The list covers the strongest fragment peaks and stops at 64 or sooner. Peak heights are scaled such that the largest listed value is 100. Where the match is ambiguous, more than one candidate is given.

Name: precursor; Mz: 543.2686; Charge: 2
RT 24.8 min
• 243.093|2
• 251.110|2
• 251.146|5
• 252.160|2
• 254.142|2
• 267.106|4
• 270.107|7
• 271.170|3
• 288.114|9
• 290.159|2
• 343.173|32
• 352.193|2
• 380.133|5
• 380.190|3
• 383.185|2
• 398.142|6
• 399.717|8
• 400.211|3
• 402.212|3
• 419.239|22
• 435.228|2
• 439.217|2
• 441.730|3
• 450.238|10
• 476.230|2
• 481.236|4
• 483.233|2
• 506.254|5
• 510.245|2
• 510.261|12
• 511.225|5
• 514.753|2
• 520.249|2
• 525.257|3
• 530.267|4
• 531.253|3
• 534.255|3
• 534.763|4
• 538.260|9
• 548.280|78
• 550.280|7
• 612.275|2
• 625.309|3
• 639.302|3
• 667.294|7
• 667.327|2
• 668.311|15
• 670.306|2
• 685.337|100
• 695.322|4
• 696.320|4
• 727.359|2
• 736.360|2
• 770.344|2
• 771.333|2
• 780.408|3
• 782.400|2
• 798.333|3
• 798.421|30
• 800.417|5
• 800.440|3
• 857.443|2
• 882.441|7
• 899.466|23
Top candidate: GETLHEMLR (confidence 99%)
Modified residues: none
Elemental formula: C45H76N14O15S
Mass error: -10.0 ppm
Share of listed intensity explained: 87%
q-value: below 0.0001
Neutral mass: 1084.523 Da
Cleavage: one end was not made by the enzyme
Labelled peaks:
• 243.093|2 ?
• 251.110|2 ?
• 251.146|5 LH internal
• 252.160|2 ?
• 254.142|2 ?
• 267.106|4 HE internal
• 270.107|7 b3-H2O
• 271.170|3 y2-NH3
• 288.114|9 b3
• 290.159|2 ?
• 343.173|32 y5(2+)
• 352.193|2 TLH internal
• 380.133|5 HEM-H2O internal
• 380.190|3 LHE internal
• 383.185|2 b4-H2O
• 398.142|6 HEM internal
• 399.717|8 y6(2+)
• 400.211|3 ?
• 402.212|3 y3-NH3
• 419.239|22 y3
• 435.228|2 ?
• 439.217|2 ?
• 441.730|3 y7-NH3(2+)
• 450.238|10 y7(2+)
• 476.230|2 ?
• 481.236|4 ETLH internal
• 483.233|2 ?
• 506.254|5 ?
• 510.245|2 ?
• 510.261|12 a5
• 511.225|5 LHEM internal
• 514.753|2 y8(2+)
• 520.249|2 b5-H2O
• 525.257|3 ?
• 530.267|4 y4-H2O
• 531.253|3 y4-NH3
• 534.255|3 precursor-H2O(2+)
• 534.763|4 precursor-NH3(2+)
• 538.260|9 b5
• 548.280|78 y4
• 550.280|7 ?
• 612.275|2 ?
• 625.309|3 ?
• 639.302|3 a6
• 667.294|7 b6
• 667.327|2 y5-H2O
• 668.311|15 y5-NH3
• 670.306|2 ?
• 685.337|100 y5
• 695.322|4 ?
• 696.320|4 ?
• 727.359|2 ?
• 736.360|2 ?
• 770.344|2 a7
• 771.333|2 ?
• 780.408|3 y6-H2O
• 782.400|2 ?
• 798.333|3 b7
• 798.421|30 y6
• 800.417|5 ?
• 800.440|3 ?
• 857.443|2 ?
• 882.441|7 y7-NH3
• 899.466|23 y7

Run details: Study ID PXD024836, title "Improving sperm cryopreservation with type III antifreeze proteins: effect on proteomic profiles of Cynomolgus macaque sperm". The study asks how antifreeze protein III (AFP III) protects cynomolgus macaque sperm during cryopreservation. Sperm proteomes of three groups were compared: fresh sperm, sperm frozen-thawed without AFP III, and sperm frozen-thawed with 0.1 µg/ml AFP III. Sample details: organism: Macaca fascicularis; material: sperm. Proteolytic enzyme: trypsin. Measured on timsTOF Pro.